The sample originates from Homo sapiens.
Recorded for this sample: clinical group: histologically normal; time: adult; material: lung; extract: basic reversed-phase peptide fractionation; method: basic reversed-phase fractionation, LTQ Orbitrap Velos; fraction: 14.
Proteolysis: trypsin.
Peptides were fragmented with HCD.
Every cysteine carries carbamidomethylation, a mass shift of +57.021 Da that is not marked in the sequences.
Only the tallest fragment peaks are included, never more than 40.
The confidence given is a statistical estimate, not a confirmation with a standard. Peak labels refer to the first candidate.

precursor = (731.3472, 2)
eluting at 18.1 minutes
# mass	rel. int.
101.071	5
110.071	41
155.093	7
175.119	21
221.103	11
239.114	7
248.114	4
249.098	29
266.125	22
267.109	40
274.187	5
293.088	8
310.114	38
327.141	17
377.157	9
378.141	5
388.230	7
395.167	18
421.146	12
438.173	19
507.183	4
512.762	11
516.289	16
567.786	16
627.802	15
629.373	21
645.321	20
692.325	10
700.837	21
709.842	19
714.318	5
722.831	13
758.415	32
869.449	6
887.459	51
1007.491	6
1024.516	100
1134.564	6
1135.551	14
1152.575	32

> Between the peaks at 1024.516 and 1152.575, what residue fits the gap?
Gap: 128.059 | Match: glutamine (Q) | Residue mass: 128.059

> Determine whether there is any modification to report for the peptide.
Yes, this peptide carries carbamylation on the N-terminus.

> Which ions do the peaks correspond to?
175.119	y1 +R
274.187	y2 +V
388.230	y3 +N
516.289	y4 +Q
629.373	y5 +I
758.415	y6 +E
887.459	y7 +E
1024.516	y8 +H
512.762	y8²⁺
1152.575	y9 +Q
645.321	y10²⁺ +H
310.114	b2 +[Carbamyl]-EH
438.173	b3 +Q
869.449	y7-H2O
1007.491	y8-NH3
1134.564	y9-H2O
1135.551	y9-NH3
567.786	y9-H2O²⁺
421.146	b3-NH3
722.831	parent-NH3²⁺
239.114	int(HE-CO)
249.098	int(HE-H2O)
266.125	int(HQ)
267.109	int(HE)
377.157	int(QHE-H2O)
395.167	int(QHE)
101.071	Q immonium
110.071	H immonium

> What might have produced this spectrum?
  [Carbamyl]-EHQHEEIQNVR | 99%

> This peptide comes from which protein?
Atlastin-3 (ATL3, Q6DD88), residues 240 to 250.

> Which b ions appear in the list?
b2 and b3.